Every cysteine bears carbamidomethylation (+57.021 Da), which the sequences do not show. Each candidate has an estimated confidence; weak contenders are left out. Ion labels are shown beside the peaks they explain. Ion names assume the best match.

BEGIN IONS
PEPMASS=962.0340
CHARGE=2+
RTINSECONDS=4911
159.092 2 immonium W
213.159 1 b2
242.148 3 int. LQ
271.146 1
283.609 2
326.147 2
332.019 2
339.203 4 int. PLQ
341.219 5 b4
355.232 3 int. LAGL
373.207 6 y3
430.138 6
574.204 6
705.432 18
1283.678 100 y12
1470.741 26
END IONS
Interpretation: VLAGLWPLQAGEITTPEK (prob. 0.60)
Precursor neutral mass: 1922.053 Da

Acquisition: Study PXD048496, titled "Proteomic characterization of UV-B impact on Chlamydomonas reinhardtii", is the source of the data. The sample originates from Chlamydomonas reinhardtii. Recorded for this sample: material: cells, membrane-enriched pellet; treatment: control (UV-B blocked); time: 16 h; medium: High Salt Medium. Protease: trypsin. Spectra were acquired on Q Exactive HF.